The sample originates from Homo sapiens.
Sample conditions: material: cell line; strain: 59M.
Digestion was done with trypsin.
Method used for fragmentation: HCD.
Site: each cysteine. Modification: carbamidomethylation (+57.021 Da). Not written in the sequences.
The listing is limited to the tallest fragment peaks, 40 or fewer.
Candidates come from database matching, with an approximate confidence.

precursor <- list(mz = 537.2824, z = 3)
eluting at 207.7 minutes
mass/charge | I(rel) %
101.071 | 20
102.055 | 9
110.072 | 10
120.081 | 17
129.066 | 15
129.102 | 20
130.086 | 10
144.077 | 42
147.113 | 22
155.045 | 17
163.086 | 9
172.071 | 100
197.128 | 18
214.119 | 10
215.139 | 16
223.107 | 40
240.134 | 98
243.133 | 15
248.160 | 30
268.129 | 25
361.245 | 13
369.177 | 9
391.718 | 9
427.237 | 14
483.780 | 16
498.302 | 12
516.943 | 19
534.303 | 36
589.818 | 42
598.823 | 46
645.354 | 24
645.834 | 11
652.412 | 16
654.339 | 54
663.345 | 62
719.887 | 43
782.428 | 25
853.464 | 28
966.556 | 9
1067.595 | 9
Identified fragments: 147.113 is y1 +K, 248.160 is y2 +T, 361.245 is y3 +L, 498.302 is y4 +H, 782.428 is y6 +HF, 391.718 is y6(2+), 853.464 is y7 +A, 427.237 is y7(2+), 966.556 is y8 +L, 483.780 is y8(2+), 1067.595 is y9 +T, 534.303 is y9(2+), 598.823 is y10(2+) +E, 663.345 is y11(2+) +E, 719.887 is y12(2+) +I, 172.071 is b1 +[Carbamyl]-Q, 129.102 is y1-18, 130.086 is y1-17, 589.818 is y10-18(2+), 654.339 is y11-18(2+), 268.129 is b2-17, 144.077 is a1, 197.128 is int. TL-18, 215.139 is int. TL, 243.133 is int. IE, 101.071 is immonium Q, 102.055 is immonium E, 110.072 is immonium H, 120.081 is immonium F
Sequence: [Carbamyl]-QIEETLAHFHLTK (confident, 99%)
PTMs: carbamylation on the N-terminus
Elemental formula: C72H112N20O22
Monoisotopic mass: 1608.8260 Da
Mass error: -0.4 ppm
Intensity explained: 74%
Bond coverage: 11 of 12
Protein: Hexokinase-1 (HK1, P19367)
Protein positions: 469-481
Taxon: Homo sapiens
Order not fixed by the main ion series: H8-F9